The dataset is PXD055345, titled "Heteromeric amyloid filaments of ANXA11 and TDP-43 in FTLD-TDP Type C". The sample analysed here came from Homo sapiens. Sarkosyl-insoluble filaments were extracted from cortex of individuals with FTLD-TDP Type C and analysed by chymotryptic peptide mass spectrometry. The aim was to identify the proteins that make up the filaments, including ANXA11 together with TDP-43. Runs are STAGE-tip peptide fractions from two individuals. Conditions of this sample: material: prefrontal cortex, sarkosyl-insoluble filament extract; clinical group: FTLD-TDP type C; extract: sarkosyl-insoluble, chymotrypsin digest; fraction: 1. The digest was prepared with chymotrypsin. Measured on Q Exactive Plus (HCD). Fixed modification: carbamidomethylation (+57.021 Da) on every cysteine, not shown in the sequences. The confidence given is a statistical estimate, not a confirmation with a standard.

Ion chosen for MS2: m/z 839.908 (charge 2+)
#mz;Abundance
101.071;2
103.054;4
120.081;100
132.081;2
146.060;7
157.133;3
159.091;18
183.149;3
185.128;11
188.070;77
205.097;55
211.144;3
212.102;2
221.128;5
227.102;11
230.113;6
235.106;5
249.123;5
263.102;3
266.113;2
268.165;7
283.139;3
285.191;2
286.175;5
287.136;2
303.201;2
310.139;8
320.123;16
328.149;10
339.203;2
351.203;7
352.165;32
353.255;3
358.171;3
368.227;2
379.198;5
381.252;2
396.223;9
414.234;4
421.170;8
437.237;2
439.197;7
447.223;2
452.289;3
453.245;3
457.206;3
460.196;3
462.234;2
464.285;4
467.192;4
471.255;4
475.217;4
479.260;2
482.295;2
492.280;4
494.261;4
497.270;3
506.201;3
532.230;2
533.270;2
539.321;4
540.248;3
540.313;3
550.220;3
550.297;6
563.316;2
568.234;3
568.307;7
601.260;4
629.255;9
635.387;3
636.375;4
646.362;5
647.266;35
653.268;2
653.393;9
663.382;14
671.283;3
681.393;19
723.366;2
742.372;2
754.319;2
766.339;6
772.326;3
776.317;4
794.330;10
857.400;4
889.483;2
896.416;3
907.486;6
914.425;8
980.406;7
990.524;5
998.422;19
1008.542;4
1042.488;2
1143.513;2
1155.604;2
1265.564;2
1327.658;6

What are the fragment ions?
101.07,immonium Q
120.08,immonium F
157.13,a2
159.09,immonium W
183.15,internal PL-28
185.13,b2
205.10,y1
211.14,internal PL
212.10,internal TQ-18
221.13,internal TF-28
227.10,internal PE
230.11,internal TQ
235.11,internal DF-28
249.12,internal TF
263.10,internal DF
268.17,b3-18
283.14,internal QGP
286.18,b3
287.14,internal TQG
310.14,internal PET-18
320.12,internal FGD
328.15,internal PET
352.17,y2
358.17,internal ATQG
396.22,b4-18
414.23,b4
421.17,internal TFGD
437.24,internal PLPE
453.25,b5-18
467.19,y3
471.26,b5
475.22,internal PETF
506.20,y4-18
540.31,a6
550.30,b6-18
568.31,b6
647.27,internal PETFGD
653.27,y5-18
653.39,a7
663.38,b7-18
671.28,y5
681.39,b7
754.32,y6-18
772.33,y6
889.48,b9-18
907.49,b9
980.41,y8-18
990.52,b10-18
998.42,y8
1008.54,b10
1155.60,b11
1327.66,b13

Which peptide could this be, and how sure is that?
IATQGPLPETFGDFW (prob. 99%)

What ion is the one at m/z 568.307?
For m/z 568.307, the assignment is b6: the first 6 residues (IATQGP), charge 1+.

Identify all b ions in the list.
b2, b3, b4, b5, b6, b7, b9, b10, b11 and b13.